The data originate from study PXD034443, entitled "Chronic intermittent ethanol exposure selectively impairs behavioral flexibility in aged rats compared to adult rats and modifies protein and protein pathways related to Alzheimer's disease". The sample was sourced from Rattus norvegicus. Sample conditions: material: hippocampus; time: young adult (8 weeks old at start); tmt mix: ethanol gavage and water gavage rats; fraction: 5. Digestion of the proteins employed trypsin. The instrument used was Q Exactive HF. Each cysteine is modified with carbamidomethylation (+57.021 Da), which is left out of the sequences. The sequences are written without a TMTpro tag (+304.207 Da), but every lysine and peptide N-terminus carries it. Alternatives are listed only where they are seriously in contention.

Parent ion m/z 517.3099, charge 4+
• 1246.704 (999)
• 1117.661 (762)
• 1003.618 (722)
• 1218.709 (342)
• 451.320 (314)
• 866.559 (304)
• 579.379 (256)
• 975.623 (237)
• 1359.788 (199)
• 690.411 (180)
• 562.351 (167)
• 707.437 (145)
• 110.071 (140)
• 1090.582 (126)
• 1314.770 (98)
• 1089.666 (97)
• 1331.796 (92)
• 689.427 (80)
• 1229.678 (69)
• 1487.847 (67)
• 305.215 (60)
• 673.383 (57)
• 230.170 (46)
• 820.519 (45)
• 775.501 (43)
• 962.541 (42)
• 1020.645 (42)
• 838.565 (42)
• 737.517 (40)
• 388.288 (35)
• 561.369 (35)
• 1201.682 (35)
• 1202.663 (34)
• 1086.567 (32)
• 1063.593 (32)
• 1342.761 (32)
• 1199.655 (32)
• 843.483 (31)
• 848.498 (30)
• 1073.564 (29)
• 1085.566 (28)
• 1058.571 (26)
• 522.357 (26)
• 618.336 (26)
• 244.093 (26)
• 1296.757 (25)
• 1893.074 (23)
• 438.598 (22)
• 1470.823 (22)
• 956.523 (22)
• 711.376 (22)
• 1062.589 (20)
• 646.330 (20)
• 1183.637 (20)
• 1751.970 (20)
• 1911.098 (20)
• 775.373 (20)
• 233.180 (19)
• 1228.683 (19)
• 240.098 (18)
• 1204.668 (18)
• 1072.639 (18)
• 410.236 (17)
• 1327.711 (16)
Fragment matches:
  451.320 y1 +K
  579.379 y2 +Q
  707.437 y3 +Q
  820.519 y4 +L
  737.517 b1 +K
  866.559 b2 +E
  1003.618 b3 +H
  1117.661 b4 +N
  1246.704 b5 +E
  1359.788 b6 +L
  1487.847 b7 +Q
  561.369 y2-H2O
  562.351 y2-NH3
  689.427 y3-H2O
  690.411 y3-NH3
  1183.637 y7-NH3
  1228.683 b5-H2O
  1229.678 b5-NH3
  1342.761 b6-NH3
  1470.823 b7-NH3
  838.565 a2
  975.623 a3
  1089.666 a4
  1218.709 a5
  1331.796 a6
  244.093 int(NE)
  110.071 imm. H
  305.215 cleaved tag
Suggested sequence: KEHNELQQK
Confidence: secure, 99%
Mass error: +0.2 ppm | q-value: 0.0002 | Source protein: Disheveled-associated activator of morphogenesis 1 (Daam1, A0A8I6GM04) | Residues: 457-465 | Measured neutral mass: 2065.210 Da